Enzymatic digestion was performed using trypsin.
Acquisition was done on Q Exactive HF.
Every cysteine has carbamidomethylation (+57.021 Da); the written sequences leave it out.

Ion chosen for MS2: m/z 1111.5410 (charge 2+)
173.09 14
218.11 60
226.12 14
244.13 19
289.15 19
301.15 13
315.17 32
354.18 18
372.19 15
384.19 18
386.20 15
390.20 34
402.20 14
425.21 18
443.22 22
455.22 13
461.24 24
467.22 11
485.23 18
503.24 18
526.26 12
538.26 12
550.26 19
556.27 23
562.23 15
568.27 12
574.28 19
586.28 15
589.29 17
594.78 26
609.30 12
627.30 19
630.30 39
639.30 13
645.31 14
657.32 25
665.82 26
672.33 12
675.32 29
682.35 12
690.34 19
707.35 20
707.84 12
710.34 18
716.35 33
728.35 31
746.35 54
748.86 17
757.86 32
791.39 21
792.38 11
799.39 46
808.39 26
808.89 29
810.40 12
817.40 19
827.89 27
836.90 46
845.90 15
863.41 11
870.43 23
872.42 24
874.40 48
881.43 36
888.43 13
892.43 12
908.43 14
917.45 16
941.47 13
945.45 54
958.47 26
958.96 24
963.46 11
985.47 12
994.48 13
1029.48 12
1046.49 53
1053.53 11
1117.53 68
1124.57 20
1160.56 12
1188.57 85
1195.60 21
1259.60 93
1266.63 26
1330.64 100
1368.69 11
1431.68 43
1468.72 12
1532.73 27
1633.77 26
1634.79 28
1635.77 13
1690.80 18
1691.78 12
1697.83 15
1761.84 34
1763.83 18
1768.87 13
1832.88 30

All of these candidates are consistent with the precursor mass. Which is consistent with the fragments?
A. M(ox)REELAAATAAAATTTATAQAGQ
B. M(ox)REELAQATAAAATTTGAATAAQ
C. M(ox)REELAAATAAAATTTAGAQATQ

Selected: B, M(ox)REELAQATAAAATTTGAATAAQ. b and y ions matched in the spectrum: 5 for A, 32 for B and 5 for C.

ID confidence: high
Explained peaks: internal-AT at 173.09; y2 at 218.11; internal-ATA-H2O at 226.12; internal-ATA at 244.13; y3 at 289.15; internal-QAT at 301.15; internal-ATAA at 315.17; y4-H2O at 372.19; y4 at 390.20; y5-H2O at 443.22; y5 at 461.24; b4 at 562.23; b11-NH3 2+ at 586.28; y7 at 589.29; b11 2+ at 594.78; b12 2+ at 630.30; b13-NH3 2+ at 657.32; b13 2+ at 665.82; y8-H2O at 672.33; b5 at 675.32; b6-CH4SO at 682.35; y8 at 690.34; b14-H2O 2+ at 707.35; b14-NH3 2+ at 707.84; b14 2+ at 716.35; b6 at 746.35; b15-H2O 2+ at 757.86; y9 at 791.39; b16-H2O 2+ at 808.39; b16-NH3 2+ at 808.89; b16 2+ at 817.40; b17-H2O 2+ at 836.90; b17 2+ at 845.90; b18-H2O 2+ at 872.42; b7 at 874.40; b18 2+ at 881.43; y10 at 892.43; b19-NH3 2+ at 908.43; a8 at 917.45; b8 at 945.45; b20-H2O 2+ at 958.47; b20-NH3 2+ at 958.96; y11 at 963.46; b21-NH3 2+ at 994.48; b9-NH3 at 1029.48; b9 at 1046.49; b10-CH4SO at 1053.53; b10 at 1117.53; b11-CH4SO at 1124.57; b11 at 1188.57; b12-CH4SO at 1195.60; b12 at 1259.60; b13-CH4SO at 1266.63; b13 at 1330.64; b14 at 1431.68; b15 at 1532.73; b16 at 1633.77; b17 at 1690.80; b18-CH4SO at 1697.83; b18 at 1761.84; b19 at 1832.88